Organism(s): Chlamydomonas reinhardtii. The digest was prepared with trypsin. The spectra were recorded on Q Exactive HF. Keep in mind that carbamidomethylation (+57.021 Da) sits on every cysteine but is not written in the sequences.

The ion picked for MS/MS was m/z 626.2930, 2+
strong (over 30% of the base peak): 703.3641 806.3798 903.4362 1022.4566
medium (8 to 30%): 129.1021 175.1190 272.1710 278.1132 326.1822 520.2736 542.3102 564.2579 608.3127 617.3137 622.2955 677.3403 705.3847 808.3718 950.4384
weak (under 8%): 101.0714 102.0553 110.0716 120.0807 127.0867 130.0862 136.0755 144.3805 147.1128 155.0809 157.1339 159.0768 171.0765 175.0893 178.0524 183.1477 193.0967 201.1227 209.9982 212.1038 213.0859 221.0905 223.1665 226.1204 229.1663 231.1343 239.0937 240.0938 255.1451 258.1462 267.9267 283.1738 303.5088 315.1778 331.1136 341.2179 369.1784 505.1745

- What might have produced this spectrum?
  GYGAPELATCGR
Est. probability: 99%

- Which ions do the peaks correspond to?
  y8 903.4362, y7 806.3798, y6 677.3403, y1 175.1190, y5 564.2579, b3 278.1132, immonium Y 136.0755, b2 221.0905, a2 193.0967, int. GAP 226.1204, immonium E 102.0553

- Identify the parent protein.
  Dynein axonemal assembly factor 10 (dnaaf10, A8J3F6), residues 126 to 137.

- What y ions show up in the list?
  y1, y5, y6, y7 and y8.

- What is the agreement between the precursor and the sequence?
  Compared with the calculated m/z (626.2930), the error amounts to +0.1 ppm.